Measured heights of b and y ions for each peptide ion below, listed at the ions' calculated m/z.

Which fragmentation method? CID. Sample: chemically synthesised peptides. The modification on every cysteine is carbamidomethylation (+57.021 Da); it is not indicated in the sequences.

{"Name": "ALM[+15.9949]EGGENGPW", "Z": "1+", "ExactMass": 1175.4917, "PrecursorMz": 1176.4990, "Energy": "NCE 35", "msms": {"359.171": [4, "y3"], "461.206": [5, "b4"], "473.214": [8, "y4"], "518.228": [7, "b5"], "575.249": [9, "b6"], "602.257": [6, "y5"], "659.278": [21, "y6"], "704.292": [54, "b7"], "716.300": [33, "y7"], "818.335": [56, "b8"], "845.342": [29, "y8"], "875.356": [100, "b9"], "972.409": [14, "b10"], "992.378": [42, "y9"], "1105.462": [4, "y10"]}}

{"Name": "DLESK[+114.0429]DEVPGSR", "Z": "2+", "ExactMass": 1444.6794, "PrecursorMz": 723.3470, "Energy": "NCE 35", "msms": {"229.118": [1, "b2"], "319.172": [1, "y3"], "358.161": [2, "b3"], "416.225": [100, "y4"], "445.193": [1, "b4"], "515.294": [10, "y5"], "544.770": [8, "y9++"], "609.291": [6, "y10++"], "644.336": [6, "y6"], "665.833": [2, "y11++"], "687.331": [4, "b5"], "759.363": [12, "y7"], "802.358": [7, "b6"], "931.400": [5, "b7"], "1001.501": [3, "y8"], "1030.469": [56, "b8"], "1088.533": [7, "y9"], "1127.521": [2, "b9"]}}

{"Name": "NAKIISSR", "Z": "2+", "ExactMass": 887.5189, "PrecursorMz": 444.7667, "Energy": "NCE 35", "msms": {"175.119": [3, "y1"], "186.087": [7, "b2"], "262.151": [3, "y2"], "288.179": [3, "y5++"], "314.182": [12, "b3"], "349.183": [18, "y3"], "352.227": [62, "y6++"], "387.745": [40, "y7++"], "427.266": [65, "b4"], "462.267": [80, "y4"], "540.350": [10, "b5"], "575.351": [100, "y5"], "627.382": [2, "b6"], "703.446": [22, "y6"], "714.414": [2, "b7"], "774.483": [3, "y7"]}}

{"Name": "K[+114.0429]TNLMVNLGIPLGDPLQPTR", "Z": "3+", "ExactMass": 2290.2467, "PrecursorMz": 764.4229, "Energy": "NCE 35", "msms": {"356.211": [2, "y6++"], "373.219": [11, "y3"], "458.236": [1, "b3"], "501.278": [3, "y4"], "514.781": [2, "b8++"], "543.292": [8, "b9++"], "547.304": [100, "y10++"], "571.320": [2, "b4"], "599.834": [16, "b10++"], "603.846": [1, "y11++"], "632.356": [1, "y12++"], "648.361": [2, "b11++"], "688.898": [2, "y13++"], "702.360": [3, "b5"], "704.903": [4, "b12++"], "711.415": [13, "y6"], "733.413": [2, "b13++"], "745.920": [2, "y14++"], "790.927": [4, "b14++"], "801.429": [4, "b6"], "826.442": [5, "y7"], "883.463": [12, "y8"], "895.995": [1, "b16++"], "915.472": [1, "b7"], "960.025": [7, "b17++"], "996.547": [2, "y9"], "1028.556": [1, "b8"], "1085.577": [6, "b9"], "1093.600": [47, "y10"], "1198.661": [25, "b10"]}}

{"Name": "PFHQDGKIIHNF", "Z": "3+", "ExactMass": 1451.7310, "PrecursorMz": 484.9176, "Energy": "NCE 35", "msms": {"166.086": [18, "y1"], "245.128": [9, "b2"], "280.129": [9, "y2"], "313.140": [9, "b5++"], "322.182": [4, "y5++"], "341.651": [6, "b6++"], "382.187": [13, "b3"], "386.229": [4, "y6++"], "405.698": [26, "b7++"], "414.740": [87, "y7++"], "417.188": [10, "y3"], "462.240": [11, "b8++"], "472.253": [17, "y8++"], "510.246": [7, "b4"], "518.782": [8, "b9++"], "530.272": [14, "y4"], "536.283": [14, "y9++"], "587.312": [49, "b10++"], "604.812": [100, "y10++"], "625.273": [59, "b5"], "643.356": [30, "y5"], "644.333": [58, "b11++"], "678.346": [17, "y11++"], "682.294": [4, "b6"], "810.389": [3, "b7"], "828.473": [2, "y7"], "943.500": [2, "y8"]}}

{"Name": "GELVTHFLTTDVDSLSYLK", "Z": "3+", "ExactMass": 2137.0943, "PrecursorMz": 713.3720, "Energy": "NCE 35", "msms": {"260.197": [5, "y2"], "300.155": [4, "b3"], "399.224": [4, "b4"], "413.221": [2, "y7++"], "423.260": [19, "y3"], "449.245": [7, "b8++"], "462.755": [4, "y8++"], "500.271": [15, "b5"], "510.292": [37, "y4"], "520.269": [3, "y9++"], "550.293": [10, "b10++"], "570.793": [11, "y10++"], "607.806": [59, "b11++"], "621.317": [20, "y11++"], "623.376": [16, "y5"], "637.330": [4, "b6"], "657.340": [48, "b12++"], "677.859": [6, "y12++"], "751.393": [2, "y13++"], "758.370": [12, "b14++"], "784.399": [6, "b7"], "814.912": [16, "b15++"], "819.922": [2, "y14++"], "825.435": [100, "y7"], "858.428": [14, "b16++"], "870.446": [11, "y15++"], "897.483": [33, "b8"], "919.980": [10, "y16++"], "924.504": [30, "y8"], "939.960": [11, "b17++"], "976.522": [14, "y17++"], "996.502": [17, "b18++"], "998.531": [17, "b9"], "1039.531": [21, "y9"], "1041.044": [13, "y18++"], "1099.578": [4, "b10"], "1140.578": [11, "y10"], "1214.605": [7, "b11"], "1241.626": [7, "y11"]}}

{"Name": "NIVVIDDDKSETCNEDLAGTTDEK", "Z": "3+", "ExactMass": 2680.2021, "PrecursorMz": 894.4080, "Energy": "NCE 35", "msms": {"276.155": [2, "y2"], "327.203": [11, "b3"], "391.182": [4, "y3"], "426.271": [9, "b4"], "492.230": [8, "y4"], "539.355": [5, "b5"], "593.278": [6, "y5"], "650.299": [44, "y6"], "654.382": [2, "b6"], "665.330": [3, "b12++"], "676.785": [5, "y12++"], "721.336": [27, "y7"], "727.309": [6, "y13++"], "745.346": [3, "b13++"], "769.409": [1, "b7"], "791.831": [4, "y14++"], "802.367": [4, "b14++"], "834.420": [12, "y8"], "835.346": [7, "y15++"], "866.888": [33, "b15++"], "884.436": [7, "b8"], "899.394": [1, "y16++"], "924.402": [14, "b16++"], "949.447": [15, "y9"], "956.907": [2, "y17++"], "980.944": [22, "b17++"], "1012.531": [6, "b9"], "1014.421": [7, "y18++"], "1016.462": [36, "b18++"], "1044.973": [5, "b19++"], "1071.934": [28, "y19++"], "1078.490": [5, "y10"], "1095.497": [11, "b20++"], "1099.563": [4, "b10"], "1128.476": [44, "y20++"], "1146.021": [5, "b21++"], "1178.011": [63, "y21++"], "1192.533": [5, "y11"], "1203.534": [6, "b22++"], "1227.545": [100, "y22++"], "1228.606": [28, "b11"], "1268.056": [4, "b23++"], "1329.653": [4, "b12"], "1352.563": [2, "y12"], "1489.684": [1, "b13"]}}

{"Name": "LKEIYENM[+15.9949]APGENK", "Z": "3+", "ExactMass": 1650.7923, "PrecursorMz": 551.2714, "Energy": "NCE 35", "msms": {"186.118": [2, "b3++"], "224.114": [1, "y4++"], "242.186": [8, "b2"], "242.660": [4, "b4++"], "261.156": [9, "y2"], "272.640": [19, "y5++"], "308.158": [5, "y6++"], "324.192": [2, "b5++"], "371.229": [6, "b3"], "381.676": [7, "y7++"], "388.713": [4, "b6++"], "390.198": [6, "y3"], "438.698": [17, "y8++"], "445.735": [6, "b7++"], "447.220": [7, "y4"], "484.313": [20, "b4"], "503.219": [22, "y9++"], "519.252": [77, "b8++"], "544.273": [100, "y5"], "584.751": [33, "y10++"], "603.297": [5, "b10++"], "615.310": [34, "y6"], "641.293": [3, "y11++"], "647.376": [10, "b5"], "696.329": [9, "b12++"], "705.814": [13, "y12++"], "753.351": [10, "b13++"], "762.345": [19, "y7"], "769.861": [13, "y13++"], "776.419": [11, "b6"], "876.388": [3, "y8"], "890.462": [4, "b7"], "1037.497": [3, "b8"], "1108.534": [5, "b9"]}}